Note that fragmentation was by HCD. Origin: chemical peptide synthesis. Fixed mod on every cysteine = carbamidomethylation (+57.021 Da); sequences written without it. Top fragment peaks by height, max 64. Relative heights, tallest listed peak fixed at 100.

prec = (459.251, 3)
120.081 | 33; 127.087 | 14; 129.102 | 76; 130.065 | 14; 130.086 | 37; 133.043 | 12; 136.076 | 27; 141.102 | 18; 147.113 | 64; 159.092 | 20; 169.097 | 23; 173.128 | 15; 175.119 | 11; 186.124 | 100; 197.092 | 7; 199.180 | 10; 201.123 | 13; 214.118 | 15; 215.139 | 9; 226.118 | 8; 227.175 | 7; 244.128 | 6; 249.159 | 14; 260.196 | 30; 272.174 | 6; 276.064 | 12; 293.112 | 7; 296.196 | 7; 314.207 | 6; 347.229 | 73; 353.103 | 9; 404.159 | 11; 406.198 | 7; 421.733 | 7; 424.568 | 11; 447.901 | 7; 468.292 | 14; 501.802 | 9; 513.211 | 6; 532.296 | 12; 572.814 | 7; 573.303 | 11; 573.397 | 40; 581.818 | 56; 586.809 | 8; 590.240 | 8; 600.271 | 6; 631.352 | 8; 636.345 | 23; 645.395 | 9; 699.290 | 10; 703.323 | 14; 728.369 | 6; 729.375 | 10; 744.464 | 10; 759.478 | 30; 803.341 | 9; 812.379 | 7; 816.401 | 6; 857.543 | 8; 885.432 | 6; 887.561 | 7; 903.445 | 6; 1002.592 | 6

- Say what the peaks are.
  186.12 -> a2, 129.10 -> y1-H2O, 347.23 -> y3, 147.11 -> y1, 581.82 -> y9++, 573.40 -> y5, 130.09 -> y1-NH3, 759.48 -> y6, 260.20 -> y2, 159.09 -> Imm-W, 214.12 -> b2, 173.13 -> int IS-CO, 201.12 -> int IS, 133.04 -> Imm-C(cam), 276.06 -> int CD, 573.30 -> y9-NH3++, 404.16 -> int CDK, 199.18 -> int LI-CO, 501.80 -> y8++, 631.35 -> y10++, 590.24 -> int CDKW, 296.20 -> int LIS-H2O, 227.18 -> int LI, 197.09 -> b2-NH3, 572.81 -> y9-H2O++, 314.21 -> int LIS, 1002.59 -> y8, 244.13 -> int DK

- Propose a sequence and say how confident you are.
  #1 NVCDKWLISIK: 99%
Probably co-isolated: LYEIIVLQEKK/3 at m/z 459.28, with 406.20 -> b3, 645.40 -> y5, 744.46 -> y6, 857.54 -> y7